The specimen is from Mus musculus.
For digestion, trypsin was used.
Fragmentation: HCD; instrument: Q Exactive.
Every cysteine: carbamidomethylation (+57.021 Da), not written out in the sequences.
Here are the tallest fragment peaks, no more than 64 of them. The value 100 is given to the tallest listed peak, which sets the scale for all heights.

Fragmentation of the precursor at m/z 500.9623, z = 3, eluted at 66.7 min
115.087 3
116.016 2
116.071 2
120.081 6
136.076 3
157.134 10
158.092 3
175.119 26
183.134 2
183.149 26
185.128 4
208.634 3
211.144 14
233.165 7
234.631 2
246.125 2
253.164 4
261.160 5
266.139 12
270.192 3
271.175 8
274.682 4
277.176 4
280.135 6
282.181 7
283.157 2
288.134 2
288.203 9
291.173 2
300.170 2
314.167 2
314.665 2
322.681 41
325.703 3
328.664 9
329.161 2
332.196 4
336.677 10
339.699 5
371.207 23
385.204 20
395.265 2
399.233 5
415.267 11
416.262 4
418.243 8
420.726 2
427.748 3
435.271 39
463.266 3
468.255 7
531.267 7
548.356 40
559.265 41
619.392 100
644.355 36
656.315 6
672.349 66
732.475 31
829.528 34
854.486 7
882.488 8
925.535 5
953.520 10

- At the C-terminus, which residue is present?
  R, arginine.

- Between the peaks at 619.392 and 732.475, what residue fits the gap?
  The interval measures 113.083 and matches leucine or isoleucine (L/I), residue mass 113.084.

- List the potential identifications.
  LRECLPLAIFLR
Estimated probability: 99%
Competing matches: none close

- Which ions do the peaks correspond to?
  619.392: y5
672.349: b5
559.265: b4
548.356: y4
435.271: y3
644.355: a5
829.528: y7
732.475: y6
183.149: int LP-28
175.119: y1
385.204: b6^2
211.144: int LP
415.267: y7^2
953.520: b8
336.677: b5^2
157.134: int LA-28
288.203: y2
418.243: y3-17
882.488: b7
271.175: y2-17
531.267: a4
282.181: int PLA
468.255: b8-18^2
854.486: a7
233.165: int IF-28
120.081: Imm-F
280.135: b4^2
261.160: int IF
399.233: b3
253.164: b2-17
332.196: int AIF
185.128: int LA
274.682: y4^2
463.266: y11^3
158.092: y1-17
270.192: b2
395.265: int LPLA